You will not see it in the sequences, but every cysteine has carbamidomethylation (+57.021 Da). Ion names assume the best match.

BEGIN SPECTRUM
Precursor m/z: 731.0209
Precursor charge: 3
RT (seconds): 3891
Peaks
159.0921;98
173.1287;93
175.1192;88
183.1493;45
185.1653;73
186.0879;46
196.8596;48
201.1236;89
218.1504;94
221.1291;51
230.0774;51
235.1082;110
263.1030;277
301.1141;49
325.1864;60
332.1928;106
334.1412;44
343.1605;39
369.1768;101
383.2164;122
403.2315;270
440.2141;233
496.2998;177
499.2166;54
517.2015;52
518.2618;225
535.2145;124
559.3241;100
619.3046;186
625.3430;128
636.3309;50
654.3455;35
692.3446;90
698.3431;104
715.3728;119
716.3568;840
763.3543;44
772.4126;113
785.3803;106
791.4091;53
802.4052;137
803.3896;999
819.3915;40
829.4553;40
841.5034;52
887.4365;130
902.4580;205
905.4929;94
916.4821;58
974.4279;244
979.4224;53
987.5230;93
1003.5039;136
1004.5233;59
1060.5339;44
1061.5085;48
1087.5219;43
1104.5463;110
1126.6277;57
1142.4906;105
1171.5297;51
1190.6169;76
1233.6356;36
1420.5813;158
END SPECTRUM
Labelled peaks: y2 +AK 218.1504 | y3 +N 332.1928 | y4 +A 403.2315 | y5 +N(+0.98) 518.2618 | y6 +T 619.3046 | y7 +P 716.3568 | y8 +S 803.3896 | y9 +V 902.4580 | y10 +T 1003.5039 | y11 +T 1104.5463 | b2 +FD 263.1030 | b3 +A 334.1412 | b5 +NS 535.2145 | b9 974.4279 | y2-NH3 201.1236 | y7-H2O 698.3431 | y8-H2O 785.3803 | b5-H2O 517.2015 | b11-NH3 1171.5297 | a2 235.1082 | AN internal 186.0879 | ND internal 230.0774 | DAN internal 301.1141 | PIN internal 325.1864 | IND internal 343.1605 | PIND internal 440.2141 | PTN(+0.98)AN internal 499.2166 | PINDLT internal 654.3455
Rank 1: FDANSPINDLTTVSPTN(+0.98)ANAK [98%]
Modified residues: deamidation on N17
Theoretical neutral mass: 2190.0441 Da
Bonds covered: 14 of 20
Source protein: Uncharacterized protein (SMACR_08998, A0A8S9A0Z3)
Organism: Sordaria macrospora
Neutral mass: 2190.041 Da
Residues whose order the peaks leave open: F1-D2, N4-S5, P6-D9, A20-K21

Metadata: Sample source (organism): Sordaria macrospora. Sample conditions: strain: R19027 (wild type); genotype: wild type; genome: PRJNA391581; material: mycelium; time: 7 days; medium: BMM liquid medium; method: trypsin digestion, pH 8. The enzyme used for digestion was trypsin.